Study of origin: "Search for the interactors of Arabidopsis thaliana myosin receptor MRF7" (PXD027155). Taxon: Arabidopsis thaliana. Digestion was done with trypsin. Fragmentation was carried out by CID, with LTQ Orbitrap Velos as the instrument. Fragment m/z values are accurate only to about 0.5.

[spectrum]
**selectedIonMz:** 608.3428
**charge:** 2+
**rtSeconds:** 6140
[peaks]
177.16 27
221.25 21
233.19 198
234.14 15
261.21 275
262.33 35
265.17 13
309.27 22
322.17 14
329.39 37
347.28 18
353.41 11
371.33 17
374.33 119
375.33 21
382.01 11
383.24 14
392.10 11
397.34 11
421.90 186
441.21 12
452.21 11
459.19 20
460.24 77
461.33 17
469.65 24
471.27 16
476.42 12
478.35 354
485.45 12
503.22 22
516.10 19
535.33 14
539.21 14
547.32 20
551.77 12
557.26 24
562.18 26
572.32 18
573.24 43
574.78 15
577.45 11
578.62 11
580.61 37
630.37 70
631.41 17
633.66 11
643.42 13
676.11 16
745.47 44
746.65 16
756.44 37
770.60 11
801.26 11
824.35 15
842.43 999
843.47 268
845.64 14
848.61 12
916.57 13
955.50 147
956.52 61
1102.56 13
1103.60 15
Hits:
1) IFLPDGLLD(cam)R (prob. 75%)
Precursor neutral mass: 1214.671 Da
Ion assignments:
* 233.19 = a2
* 261.21 = b2
* 374.33 = b3
* 375.33 = b3 isotope
* 421.90 = y7^2+
* 460.24 = y3
* 461.33 = y3 isotope
* 478.35 = y8^2+
* 573.24 = y4
* 630.37 = y5
* 631.41 = y5 isotope
* 745.47 = y6
* 746.65 = y6 isotope
* 756.44 = b7
* 842.43 = y7
* 843.47 = y7 isotope
* 955.50 = y8
* 956.52 = y8 isotope